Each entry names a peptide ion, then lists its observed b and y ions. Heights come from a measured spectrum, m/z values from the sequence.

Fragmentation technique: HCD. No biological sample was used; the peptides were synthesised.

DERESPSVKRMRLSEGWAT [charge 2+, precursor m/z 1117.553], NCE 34
191.103 | 7 [y2] / 245.077 | 34 [b2] / 401.178 | 82 [b3] / 530.221 | 62 [b4] /
617.253 | 32 [b5] / 736.375 | 15 [b12²⁺] / 809.430 | 11 [y14²⁺] / 836.433 | 9 [b14²⁺] /
852.946 | 34 [y15²⁺] / 900.406 | 12 [b8] / 900.955 | 18 [b15²⁺] / 917.467 | 24 [y16²⁺] /
919.463 | 16 [y8] / 995.518 | 32 [y17²⁺] / 1022.505 | 14 [b17²⁺] / 1028.501 | 32 [b9] /
1050.504 | 45 [y9] / 1058.024 | 24 [b18²⁺] / 1060.039 | 100 [y18²⁺]

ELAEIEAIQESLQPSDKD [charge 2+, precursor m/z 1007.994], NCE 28
243.134 | 10 [b2] / 262.140 | 5 [y2] / 314.171 | 14 [b3] / 377.167 | 4 [y3] /
443.214 | 24 [b4] / 464.199 | 3 [y4] / 556.298 | 11 [b5] / 561.251 | 100 [y5] /
685.340 | 7 [b6] / 689.310 | 6 [y6] / 756.377 | 18 [b7] / 786.891 | 1 [y14²⁺] /
802.394 | 3 [y7] / 869.461 | 10 [b8] / 889.426 | 9 [y8] / 997.520 | 3 [b9] /
1018.469 | 9 [y9] / 1126.563 | 4 [b10] / 1146.527 | 15 [y10] / 1213.595 | 2 [b11] /
1259.611 | 10 [y11] / 1326.679 | 1 [b12] / 1330.649 | 12 [y12] / 1454.737 | 2 [b13] /
1459.691 | 14 [y13] / 1572.775 | 6 [y14] / 1701.818 | 2 [y15] / 1772.855 | 1 [y16]

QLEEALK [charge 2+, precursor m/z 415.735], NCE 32
147.113 | 100 [y1] / 242.150 | 4 [b2] / 260.197 | 47 [y2] / 331.234 | 51 [y3] /
351.705 | 1 [y6²⁺] / 371.193 | 3 [b3] / 460.277 | 41 [y4] / 500.235 | 1 [b4] /
589.319 | 80 [y5] / 684.356 | 4 [b6] / 702.403 | 15 [y6]

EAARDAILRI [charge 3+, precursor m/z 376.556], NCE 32
132.102 | 1 [y1] / 201.087 | 1 [b2] / 201.147 | 1 [y3²⁺] / 257.689 | 1 [y4²⁺] /
288.203 | 60 [y2] / 401.287 | 100 [y3] / 428.772 | 6 [y7²⁺] / 464.290 | 15 [y8²⁺] /
499.809 | 8 [y9²⁺] / 514.371 | 28 [y4] / 543.252 | 2 [b5] / 585.408 | 5 [y5] /
614.289 | 2 [b6] / 700.435 | 5 [y6]

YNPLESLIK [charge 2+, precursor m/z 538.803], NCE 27
147.113 | 3 [y1] / 260.197 | 2 [y2] / 278.114 | 41 [b2] / 373.281 | 1 [y3] /
375.166 | 1 [b3] / 400.250 | 73 [y7²⁺] / 457.271 | 5 [y8²⁺] / 460.313 | 4 [y4] /
488.250 | 1 [b4] / 589.356 | 7 [y5] / 617.293 | 1 [b5] / 702.440 | 5 [y6] /
799.492 | 100 [y7] / 817.409 | 1 [b7] / 913.535 | 3 [y8]

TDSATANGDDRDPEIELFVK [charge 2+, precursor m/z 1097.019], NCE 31
147.113 | 56 [y1] / 217.082 | 17 [b2] / 246.181 | 82 [y2] / 304.114 | 18 [b3] /
375.151 | 9 [b4] / 393.250 | 71 [y3] / 476.199 | 11 [b5] / 506.334 | 47 [y4] /
547.236 | 10 [b6] / 623.346 | 6 [y10²⁺] / 635.376 | 20 [y5] / 723.292 | 46 [b14²⁺] /
748.460 | 16 [y6] / 779.834 | 28 [b15²⁺] / 844.356 | 99 [b16²⁺] / 900.898 | 22 [b17²⁺] /
909.947 | 10 [y16²⁺] / 974.556 | 59 [y8] / 988.982 | 50 [y18²⁺] / 1023.966 | 9 [b19²⁺] /
1219.482 | 100 [b12] / 1245.684 | 15 [y10] / 1360.711 | 13 [y11] / 1445.578 | 41 [b14] /
1558.662 | 19 [b15] / 1646.802 | 7 [y14] / 1687.704 | 49 [b16] / 1717.839 | 9 [y15] /
1818.887 | 6 [y16] / 1947.857 | 18 [b18]

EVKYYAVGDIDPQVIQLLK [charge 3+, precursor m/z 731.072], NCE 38
147.113 | 62 [y1] / 187.144 | 4 [y3²⁺] / 229.118 | 100 [b2] / 260.197 | 22 [y2] /
357.213 | 6 [b3] / 373.281 | 14 [y3] / 469.805 | 27 [y8²⁺] / 501.340 | 19 [y4] /
520.277 | 23 [b4] / 614.424 | 32 [y5] / 683.340 | 6 [b5] / 713.492 | 36 [y6] /
754.377 | 17 [b6] / 841.551 | 16 [y7] / 910.467 | 5 [b8] / 938.603 | 57 [y8] /
1025.494 | 23 [b9] / 1053.630 | 7 [y9]

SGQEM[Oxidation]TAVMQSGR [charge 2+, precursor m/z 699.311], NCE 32
145.061 | 13 [b2] / 175.119 | 6 [y1] / 232.140 | 11 [y2] / 273.119 | 24 [b3] /
319.172 | 31 [y3] / 402.162 | 18 [b4] / 447.231 | 34 [y4] / 549.197 | 7 [b5] /
578.271 | 100 [y5] / 627.284 | 1 [y11²⁺] / 650.245 | 1 [b6] / 677.340 | 71 [y6] /
721.282 | 5 [b7] / 748.377 | 65 [y7] / 820.351 | 5 [b8] / 849.425 | 81 [y8] /
951.391 | 1 [b9] / 996.460 | 39 [y9] / 1125.503 | 25 [y10]

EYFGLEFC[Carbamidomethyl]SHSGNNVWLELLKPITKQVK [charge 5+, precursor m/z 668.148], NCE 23
147.113 | 2 [y1] / 293.113 | 19 [b2] / 407.263 | 4 [y7²⁺] / 432.947 | 1 [y11³⁺] /
440.182 | 3 [b3] / 470.641 | 3 [y12³⁺] / 471.311 | 4 [y8²⁺] / 497.203 | 1 [b4] /
527.853 | 6 [y9²⁺] / 532.668 | 10 [y13³⁺] / 565.690 | 3 [y14³⁺] / 584.395 | 9 [y10²⁺] /
603.382 | 1 [y5] / 610.287 | 2 [b5] / 648.916 | 35 [y11²⁺] / 705.458 | 54 [y12²⁺] /
735.423 | 1 [y19³⁺] / 739.330 | 2 [b6] / 764.434 | 3 [y20³⁺] / 798.498 | 100 [y13²⁺] /
813.519 | 13 [y7] / 817.777 | 14 [y21³⁺] / 821.833 | 15 [b14²⁺] / 848.032 | 4 [y14²⁺] /
866.800 | 31 [y22³⁺] / 871.367 | 5 [b15²⁺] / 886.398 | 1 [b7] / 909.814 | 40 [y23³⁺] /
941.614 | 2 [y8] / 947.509 | 5 [y24³⁺] / 966.516 | 10 [y25³⁺] / 990.586 | 2 [y17²⁺] /
1034.102 | 1 [y18²⁺] / 1054.698 | 1 [y9] / 1102.631 | 1 [y19²⁺] / 1146.147 | 1 [y20²⁺]

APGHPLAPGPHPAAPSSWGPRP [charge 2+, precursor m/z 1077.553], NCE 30
363.178 | 53 [b4] / 573.314 | 23 [b6] / 644.352 | 100 [b7] / 707.355 | 10 [y14²⁺] /
755.881 | 41 [y15²⁺] / 791.400 | 17 [y16²⁺] / 883.442 | 11 [y8] / 896.468 | 95 [y18²⁺] /
964.998 | 19 [y19²⁺] / 993.508 | 72 [y20²⁺] / 1020.022 | 13 [b21²⁺] / 1032.537 | 20 [b11] /
1042.035 | 24 [y21²⁺] / 1122.569 | 44 [y11] / 1356.681 | 14 [y13] / 1510.755 | 77 [y15] /
1791.929 | 14 [y18]